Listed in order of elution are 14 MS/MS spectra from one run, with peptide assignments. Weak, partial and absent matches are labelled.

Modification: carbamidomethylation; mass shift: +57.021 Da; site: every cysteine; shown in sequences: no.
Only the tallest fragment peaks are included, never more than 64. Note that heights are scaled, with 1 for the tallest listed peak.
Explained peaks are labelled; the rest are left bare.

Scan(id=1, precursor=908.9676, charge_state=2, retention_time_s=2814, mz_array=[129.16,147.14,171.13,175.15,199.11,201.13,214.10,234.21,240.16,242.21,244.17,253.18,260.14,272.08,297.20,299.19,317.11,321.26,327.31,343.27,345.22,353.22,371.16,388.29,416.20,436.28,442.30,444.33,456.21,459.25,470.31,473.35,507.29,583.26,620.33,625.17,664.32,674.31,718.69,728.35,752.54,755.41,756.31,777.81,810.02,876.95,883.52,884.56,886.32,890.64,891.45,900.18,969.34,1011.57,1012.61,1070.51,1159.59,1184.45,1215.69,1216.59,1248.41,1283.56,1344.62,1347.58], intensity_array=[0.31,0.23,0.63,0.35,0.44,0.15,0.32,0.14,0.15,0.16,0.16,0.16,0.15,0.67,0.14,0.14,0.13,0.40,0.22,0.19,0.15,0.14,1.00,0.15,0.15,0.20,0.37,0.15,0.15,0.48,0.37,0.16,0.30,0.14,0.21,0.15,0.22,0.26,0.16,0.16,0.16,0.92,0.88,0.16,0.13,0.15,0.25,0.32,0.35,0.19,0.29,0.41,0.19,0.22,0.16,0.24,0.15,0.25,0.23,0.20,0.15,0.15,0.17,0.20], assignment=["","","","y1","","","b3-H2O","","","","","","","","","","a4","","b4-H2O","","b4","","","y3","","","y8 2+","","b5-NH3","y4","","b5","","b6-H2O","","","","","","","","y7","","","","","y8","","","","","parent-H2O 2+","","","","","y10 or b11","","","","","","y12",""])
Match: GSSLQQGFQ[Deamidated]KPAQAVNR
How sure: leaning, 65%
Could also be: GSSLQQGFQKPAQ[Deamidated]AVNR (doubtful, 25%)

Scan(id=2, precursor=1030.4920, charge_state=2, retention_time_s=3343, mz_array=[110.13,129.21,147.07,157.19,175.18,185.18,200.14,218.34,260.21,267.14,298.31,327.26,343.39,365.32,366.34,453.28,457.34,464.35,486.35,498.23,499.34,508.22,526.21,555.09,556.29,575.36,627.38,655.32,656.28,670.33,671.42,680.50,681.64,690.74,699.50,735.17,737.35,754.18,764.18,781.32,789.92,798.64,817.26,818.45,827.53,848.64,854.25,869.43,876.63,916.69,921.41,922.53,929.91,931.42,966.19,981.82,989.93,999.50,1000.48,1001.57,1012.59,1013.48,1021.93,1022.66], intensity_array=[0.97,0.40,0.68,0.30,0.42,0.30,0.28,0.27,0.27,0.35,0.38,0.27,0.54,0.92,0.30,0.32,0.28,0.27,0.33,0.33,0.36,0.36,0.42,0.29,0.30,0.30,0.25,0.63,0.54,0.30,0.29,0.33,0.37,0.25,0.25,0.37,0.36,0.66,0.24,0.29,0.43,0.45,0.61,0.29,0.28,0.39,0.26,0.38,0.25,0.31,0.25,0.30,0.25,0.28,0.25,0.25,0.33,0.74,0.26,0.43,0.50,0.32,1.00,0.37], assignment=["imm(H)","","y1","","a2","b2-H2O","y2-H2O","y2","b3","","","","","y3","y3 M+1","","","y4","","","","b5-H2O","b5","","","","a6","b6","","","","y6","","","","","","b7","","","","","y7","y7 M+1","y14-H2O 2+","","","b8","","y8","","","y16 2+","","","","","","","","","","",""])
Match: TTGEHEVN[Deamidated]FQVHSEVFAK
How sure: fairly confident, 95%
Could also be: none

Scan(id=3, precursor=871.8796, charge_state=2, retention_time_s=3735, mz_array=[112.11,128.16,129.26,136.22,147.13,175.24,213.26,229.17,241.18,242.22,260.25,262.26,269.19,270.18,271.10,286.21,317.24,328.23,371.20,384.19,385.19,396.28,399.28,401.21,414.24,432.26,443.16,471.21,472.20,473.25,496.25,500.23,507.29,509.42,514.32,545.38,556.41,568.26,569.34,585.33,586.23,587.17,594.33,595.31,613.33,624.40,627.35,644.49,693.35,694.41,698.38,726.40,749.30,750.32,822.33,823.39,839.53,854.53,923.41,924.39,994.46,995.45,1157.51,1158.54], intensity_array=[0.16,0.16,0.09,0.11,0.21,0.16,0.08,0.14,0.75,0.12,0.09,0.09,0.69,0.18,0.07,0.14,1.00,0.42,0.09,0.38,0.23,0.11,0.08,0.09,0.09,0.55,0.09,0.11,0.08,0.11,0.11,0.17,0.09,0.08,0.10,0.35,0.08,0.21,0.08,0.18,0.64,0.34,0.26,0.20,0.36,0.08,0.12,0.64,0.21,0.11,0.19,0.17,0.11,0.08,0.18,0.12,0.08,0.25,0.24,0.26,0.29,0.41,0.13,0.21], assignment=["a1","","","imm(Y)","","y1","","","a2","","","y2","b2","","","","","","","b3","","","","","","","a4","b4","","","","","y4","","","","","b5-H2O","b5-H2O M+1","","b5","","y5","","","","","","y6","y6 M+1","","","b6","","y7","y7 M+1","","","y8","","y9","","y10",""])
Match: [Delta:H(2)C(2)]-IEDSDYATEVSNMSR
How sure: fairly confident, 90%
Could also be: none

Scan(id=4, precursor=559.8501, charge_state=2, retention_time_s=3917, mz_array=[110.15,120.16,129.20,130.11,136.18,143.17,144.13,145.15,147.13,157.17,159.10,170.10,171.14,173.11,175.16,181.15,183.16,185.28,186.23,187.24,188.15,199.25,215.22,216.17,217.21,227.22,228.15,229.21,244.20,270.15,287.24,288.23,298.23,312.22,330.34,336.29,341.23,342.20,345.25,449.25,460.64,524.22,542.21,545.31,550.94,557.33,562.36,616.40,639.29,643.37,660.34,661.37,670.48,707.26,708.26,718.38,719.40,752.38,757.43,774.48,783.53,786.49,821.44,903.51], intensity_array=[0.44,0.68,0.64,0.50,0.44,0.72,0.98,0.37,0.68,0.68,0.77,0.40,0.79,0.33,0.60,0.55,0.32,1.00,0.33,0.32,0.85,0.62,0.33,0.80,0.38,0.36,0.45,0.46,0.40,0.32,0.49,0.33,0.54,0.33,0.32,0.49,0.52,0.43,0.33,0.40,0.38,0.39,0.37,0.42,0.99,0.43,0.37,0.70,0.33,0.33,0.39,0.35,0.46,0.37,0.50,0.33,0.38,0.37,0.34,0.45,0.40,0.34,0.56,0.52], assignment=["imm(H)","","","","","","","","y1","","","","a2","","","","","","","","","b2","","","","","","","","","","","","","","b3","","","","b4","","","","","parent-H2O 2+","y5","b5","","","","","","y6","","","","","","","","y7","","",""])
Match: [Acetyl]-VGHILPTLVK
How sure: fairly confident, 90%
Could also be: none

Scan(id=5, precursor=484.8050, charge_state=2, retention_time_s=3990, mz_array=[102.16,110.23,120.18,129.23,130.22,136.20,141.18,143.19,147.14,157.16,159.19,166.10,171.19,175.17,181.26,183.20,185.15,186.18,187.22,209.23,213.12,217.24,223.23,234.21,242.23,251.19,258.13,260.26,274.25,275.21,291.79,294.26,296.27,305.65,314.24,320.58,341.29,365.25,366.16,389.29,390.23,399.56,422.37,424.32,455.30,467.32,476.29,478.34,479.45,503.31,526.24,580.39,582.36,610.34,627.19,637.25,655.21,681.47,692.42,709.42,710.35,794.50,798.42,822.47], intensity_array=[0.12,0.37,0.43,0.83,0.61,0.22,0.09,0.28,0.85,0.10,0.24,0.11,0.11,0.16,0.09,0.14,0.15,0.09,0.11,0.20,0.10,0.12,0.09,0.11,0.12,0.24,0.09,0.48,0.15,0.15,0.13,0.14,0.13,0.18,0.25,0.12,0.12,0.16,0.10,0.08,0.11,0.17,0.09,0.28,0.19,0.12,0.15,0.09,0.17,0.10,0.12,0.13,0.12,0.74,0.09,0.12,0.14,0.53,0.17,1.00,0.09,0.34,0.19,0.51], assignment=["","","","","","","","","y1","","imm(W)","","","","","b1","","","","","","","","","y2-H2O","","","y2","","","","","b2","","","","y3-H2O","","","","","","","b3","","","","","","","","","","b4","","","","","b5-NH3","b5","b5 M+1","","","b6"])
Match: [Delta:H(2)C(2)]-RLQWVLK
How sure: leaning, 75%
Could also be: none of these (doubtful, 25%)

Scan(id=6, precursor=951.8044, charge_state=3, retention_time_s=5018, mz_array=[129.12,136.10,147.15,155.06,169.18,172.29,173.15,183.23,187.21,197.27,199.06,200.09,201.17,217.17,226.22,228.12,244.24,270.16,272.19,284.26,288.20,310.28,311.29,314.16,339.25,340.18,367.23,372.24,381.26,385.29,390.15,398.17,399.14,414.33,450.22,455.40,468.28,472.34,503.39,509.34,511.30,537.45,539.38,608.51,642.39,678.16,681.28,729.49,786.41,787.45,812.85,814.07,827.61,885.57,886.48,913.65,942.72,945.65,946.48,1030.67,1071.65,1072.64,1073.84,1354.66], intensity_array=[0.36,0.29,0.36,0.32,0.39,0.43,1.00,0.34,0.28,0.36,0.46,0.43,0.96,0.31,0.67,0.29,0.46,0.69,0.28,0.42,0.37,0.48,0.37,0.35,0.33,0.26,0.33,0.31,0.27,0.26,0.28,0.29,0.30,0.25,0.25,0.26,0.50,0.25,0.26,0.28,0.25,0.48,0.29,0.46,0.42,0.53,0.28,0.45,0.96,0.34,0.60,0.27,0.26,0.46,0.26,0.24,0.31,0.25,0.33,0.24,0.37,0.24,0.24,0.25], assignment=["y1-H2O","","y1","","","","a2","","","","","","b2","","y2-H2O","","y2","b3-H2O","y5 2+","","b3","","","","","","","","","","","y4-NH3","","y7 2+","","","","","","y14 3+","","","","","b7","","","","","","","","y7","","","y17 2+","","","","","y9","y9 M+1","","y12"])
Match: SLSEPGALEAAAETGLPVSLMHM[Oxidation]QGNPK isolated at M+2
How sure: fairly confident, 85%
Could also be: SLSEPGALEAAAETGLPVSLM[Oxidation]HMQGNPK isolated at M+2 (doubtful, 5%)

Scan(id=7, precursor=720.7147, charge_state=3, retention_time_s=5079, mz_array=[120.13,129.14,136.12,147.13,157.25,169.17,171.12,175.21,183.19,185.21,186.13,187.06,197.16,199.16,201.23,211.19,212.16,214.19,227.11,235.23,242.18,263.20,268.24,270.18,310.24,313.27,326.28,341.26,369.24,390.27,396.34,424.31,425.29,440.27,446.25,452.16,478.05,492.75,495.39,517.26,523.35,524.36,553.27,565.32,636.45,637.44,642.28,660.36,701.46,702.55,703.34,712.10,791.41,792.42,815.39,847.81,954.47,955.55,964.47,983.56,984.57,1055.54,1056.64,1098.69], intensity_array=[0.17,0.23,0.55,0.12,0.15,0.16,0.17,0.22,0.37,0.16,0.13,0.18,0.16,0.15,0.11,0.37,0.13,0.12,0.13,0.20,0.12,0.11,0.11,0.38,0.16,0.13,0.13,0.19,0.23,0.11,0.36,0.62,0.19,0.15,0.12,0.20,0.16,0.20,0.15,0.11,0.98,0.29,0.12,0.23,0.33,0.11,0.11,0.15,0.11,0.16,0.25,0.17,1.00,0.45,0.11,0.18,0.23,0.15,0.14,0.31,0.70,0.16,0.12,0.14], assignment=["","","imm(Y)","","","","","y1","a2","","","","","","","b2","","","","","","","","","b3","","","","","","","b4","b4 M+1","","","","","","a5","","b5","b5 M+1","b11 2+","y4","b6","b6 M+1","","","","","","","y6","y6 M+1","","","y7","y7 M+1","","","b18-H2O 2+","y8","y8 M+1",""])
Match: [Delta:H(2)C(2)]-LAVNVIPGDVTTYPEYVQR
How sure: fairly confident, 90%
Could also be: none

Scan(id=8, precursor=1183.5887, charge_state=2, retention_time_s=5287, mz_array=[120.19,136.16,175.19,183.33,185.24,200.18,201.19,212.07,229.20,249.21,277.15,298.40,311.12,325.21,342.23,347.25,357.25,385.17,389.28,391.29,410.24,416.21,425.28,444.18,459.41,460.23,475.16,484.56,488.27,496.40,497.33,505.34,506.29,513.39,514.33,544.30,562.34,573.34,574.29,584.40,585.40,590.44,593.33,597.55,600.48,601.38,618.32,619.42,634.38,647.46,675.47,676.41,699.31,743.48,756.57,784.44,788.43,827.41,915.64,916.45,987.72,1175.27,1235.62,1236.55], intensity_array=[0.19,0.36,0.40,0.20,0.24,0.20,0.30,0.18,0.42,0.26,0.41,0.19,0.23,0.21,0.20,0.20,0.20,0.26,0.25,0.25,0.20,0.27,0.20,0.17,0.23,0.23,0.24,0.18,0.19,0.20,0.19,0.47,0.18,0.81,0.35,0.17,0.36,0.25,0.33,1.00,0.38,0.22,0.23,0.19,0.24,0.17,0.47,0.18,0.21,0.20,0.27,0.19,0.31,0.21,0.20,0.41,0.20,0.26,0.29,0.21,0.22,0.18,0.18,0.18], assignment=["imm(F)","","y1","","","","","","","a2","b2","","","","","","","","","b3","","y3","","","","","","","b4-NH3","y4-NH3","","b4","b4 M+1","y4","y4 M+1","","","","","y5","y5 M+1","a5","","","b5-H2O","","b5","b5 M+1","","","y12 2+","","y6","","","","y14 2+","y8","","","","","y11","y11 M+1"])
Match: YLNNIN[Deamidated]GLLNTFCGADAPQLR isolated at M+1
How sure: tentative, 55%
Could also be: YLNNINGLLN[Deamidated]TFCGADAPQLR isolated at M+1 (doubtful, 25%); YLNNINGLLNTFCGADAPQLR isolated at M+2 (doubtful, 10%)

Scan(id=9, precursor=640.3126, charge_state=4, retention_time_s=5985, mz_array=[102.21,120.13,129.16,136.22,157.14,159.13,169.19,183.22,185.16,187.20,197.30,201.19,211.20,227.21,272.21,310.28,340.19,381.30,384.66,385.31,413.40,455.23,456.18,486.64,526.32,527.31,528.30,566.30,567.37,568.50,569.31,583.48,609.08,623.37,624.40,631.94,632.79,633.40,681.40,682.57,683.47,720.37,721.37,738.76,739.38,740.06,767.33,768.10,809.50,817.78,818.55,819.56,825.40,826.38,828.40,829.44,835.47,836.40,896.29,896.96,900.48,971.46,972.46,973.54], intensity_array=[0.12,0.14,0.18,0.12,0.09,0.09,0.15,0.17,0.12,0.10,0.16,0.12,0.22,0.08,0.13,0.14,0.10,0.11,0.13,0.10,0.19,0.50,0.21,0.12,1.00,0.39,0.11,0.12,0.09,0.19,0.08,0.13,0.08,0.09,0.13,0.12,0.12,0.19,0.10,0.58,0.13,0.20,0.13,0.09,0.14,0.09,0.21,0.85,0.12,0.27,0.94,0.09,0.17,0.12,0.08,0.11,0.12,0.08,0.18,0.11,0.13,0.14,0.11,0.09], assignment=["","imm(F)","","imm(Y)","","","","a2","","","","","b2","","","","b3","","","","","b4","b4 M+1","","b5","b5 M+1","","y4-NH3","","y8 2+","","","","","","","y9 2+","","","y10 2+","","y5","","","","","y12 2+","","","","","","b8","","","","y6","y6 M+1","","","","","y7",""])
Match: [Delta:H(2)C(2)]-LAEDALEGVTGLVEYHDHFNRF
How sure: fairly confident, 90%
Could also be: none

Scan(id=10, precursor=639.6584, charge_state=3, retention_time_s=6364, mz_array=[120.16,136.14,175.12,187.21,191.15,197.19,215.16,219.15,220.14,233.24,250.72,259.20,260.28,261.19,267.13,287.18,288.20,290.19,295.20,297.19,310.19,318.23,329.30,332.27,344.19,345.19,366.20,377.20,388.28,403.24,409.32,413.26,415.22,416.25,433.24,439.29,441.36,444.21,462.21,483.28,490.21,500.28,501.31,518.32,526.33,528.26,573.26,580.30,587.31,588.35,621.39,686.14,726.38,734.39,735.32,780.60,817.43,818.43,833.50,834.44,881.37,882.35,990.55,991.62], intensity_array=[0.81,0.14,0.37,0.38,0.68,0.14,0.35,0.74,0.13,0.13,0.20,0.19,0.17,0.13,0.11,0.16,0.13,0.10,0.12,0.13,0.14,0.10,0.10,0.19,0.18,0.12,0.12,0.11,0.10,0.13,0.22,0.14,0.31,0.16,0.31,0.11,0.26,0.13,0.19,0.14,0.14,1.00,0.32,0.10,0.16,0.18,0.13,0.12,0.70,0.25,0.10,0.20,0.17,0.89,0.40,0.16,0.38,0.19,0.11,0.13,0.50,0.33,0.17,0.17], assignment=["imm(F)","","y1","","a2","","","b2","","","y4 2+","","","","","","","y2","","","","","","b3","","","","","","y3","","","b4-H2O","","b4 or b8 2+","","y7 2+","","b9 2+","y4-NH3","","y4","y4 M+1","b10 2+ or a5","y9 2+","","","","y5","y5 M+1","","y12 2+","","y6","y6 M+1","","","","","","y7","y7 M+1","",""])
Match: AFLTLFGDGIM[Oxidation]FSPLDR isolated at M+1
How sure: confident, 99%
Could also be: none

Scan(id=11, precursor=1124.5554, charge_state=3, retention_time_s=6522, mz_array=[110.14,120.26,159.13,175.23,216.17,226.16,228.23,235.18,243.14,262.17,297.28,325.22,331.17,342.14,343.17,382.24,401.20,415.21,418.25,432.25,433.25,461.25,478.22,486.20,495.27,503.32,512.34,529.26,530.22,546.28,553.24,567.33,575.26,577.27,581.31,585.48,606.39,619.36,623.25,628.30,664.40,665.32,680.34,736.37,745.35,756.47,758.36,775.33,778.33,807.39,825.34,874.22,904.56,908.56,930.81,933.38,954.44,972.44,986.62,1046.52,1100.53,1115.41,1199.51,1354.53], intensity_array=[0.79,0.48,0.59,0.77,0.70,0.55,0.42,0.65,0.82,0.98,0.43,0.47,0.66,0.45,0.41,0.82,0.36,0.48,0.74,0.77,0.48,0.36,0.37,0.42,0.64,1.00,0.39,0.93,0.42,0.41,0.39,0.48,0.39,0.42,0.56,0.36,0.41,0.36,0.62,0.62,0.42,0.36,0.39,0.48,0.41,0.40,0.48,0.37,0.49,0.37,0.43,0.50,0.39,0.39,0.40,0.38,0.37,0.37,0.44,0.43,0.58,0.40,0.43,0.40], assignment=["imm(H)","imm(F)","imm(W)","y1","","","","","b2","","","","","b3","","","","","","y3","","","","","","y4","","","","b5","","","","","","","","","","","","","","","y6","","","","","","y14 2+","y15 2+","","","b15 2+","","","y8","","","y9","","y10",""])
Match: QNVGM[Oxidation]VFQQYN[Deamidated]LWPHLTVVQNLIEAPCR
How sure: tentative, 45%
Could also be: QNVGM[Oxidation]VFQ[Deamidated]QYNLWPHLTVVQNLIEAPCR (doubtful, 15%); QNVGM[Oxidation]VFQQ[Deamidated]YNLWPHLTVVQNLIEAPCR (doubtful, 10%); Q[Deamidated]NVGM[Oxidation]VFQQYNLWPHLTVVQNLIEAPCR (doubtful, 10%); none of these (doubtful, 20%)

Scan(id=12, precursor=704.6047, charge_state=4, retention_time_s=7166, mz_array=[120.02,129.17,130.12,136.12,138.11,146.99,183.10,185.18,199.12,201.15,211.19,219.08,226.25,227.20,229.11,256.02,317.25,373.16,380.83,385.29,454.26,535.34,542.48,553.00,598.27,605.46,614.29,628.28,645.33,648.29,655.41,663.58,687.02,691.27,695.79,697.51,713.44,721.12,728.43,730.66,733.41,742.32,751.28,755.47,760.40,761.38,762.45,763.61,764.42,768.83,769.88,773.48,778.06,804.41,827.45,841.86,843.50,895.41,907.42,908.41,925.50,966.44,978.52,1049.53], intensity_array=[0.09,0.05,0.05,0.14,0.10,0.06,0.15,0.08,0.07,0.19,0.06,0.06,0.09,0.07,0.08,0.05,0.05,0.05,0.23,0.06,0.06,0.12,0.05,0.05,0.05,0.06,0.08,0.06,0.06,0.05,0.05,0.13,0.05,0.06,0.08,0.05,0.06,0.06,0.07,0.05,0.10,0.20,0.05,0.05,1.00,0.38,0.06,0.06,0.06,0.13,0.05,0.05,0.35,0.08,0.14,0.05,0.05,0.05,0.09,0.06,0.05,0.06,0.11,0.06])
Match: no reliable match

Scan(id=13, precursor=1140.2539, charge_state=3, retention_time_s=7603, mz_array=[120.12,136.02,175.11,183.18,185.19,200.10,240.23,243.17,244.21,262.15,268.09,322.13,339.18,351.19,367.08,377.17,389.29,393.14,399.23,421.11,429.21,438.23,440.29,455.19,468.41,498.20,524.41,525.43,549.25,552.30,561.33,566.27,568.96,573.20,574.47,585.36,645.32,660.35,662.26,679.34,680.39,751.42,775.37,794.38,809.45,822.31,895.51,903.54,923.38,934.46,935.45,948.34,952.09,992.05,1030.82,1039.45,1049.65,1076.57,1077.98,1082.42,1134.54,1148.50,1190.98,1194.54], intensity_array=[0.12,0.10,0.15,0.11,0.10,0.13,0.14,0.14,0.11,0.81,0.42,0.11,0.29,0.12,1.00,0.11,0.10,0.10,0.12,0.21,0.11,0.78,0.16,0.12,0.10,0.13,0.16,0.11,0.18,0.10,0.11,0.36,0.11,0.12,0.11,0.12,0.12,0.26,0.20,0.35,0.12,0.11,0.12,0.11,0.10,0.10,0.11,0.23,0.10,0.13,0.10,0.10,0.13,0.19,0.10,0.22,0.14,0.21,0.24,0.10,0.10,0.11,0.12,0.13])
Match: unidentified

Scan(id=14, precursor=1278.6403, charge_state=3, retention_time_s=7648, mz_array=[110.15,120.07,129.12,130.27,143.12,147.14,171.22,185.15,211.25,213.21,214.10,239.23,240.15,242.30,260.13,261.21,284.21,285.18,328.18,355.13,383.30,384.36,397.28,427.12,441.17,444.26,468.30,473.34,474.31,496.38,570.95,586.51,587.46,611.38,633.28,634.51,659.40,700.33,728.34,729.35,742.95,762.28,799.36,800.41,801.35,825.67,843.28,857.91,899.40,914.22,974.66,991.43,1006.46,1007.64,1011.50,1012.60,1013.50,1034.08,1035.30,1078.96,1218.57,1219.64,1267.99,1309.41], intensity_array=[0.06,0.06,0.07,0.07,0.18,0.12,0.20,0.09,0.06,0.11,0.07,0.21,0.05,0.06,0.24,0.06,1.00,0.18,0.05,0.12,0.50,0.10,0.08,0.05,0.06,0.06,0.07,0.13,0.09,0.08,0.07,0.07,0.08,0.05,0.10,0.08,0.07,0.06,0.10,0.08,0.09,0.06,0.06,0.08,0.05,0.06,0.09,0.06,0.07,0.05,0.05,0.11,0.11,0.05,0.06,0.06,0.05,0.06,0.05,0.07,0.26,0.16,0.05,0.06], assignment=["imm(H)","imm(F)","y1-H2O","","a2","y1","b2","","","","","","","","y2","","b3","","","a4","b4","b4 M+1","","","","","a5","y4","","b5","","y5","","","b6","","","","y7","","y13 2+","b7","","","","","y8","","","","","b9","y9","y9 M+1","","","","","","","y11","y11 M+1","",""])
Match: AVIVLDENDNVIFSQLVDEITHEPDYDAALNVLK and a sodium ion in place of a proton (+21.982 Da), position not fixed by the fragments
How sure: fairly confident, 90%
Could also be: none

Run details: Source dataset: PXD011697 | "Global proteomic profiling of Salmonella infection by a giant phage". The sample was obtained from Salmonella phage SPN3US. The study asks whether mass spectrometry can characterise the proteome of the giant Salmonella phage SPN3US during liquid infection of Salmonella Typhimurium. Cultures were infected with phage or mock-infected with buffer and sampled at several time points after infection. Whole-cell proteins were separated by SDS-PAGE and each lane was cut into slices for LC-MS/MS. Cleaved with trypsin. Spectra from Orbitrap Fusion Lumos. Fragments were measured at unit resolution, so match them within 0.5 m/z.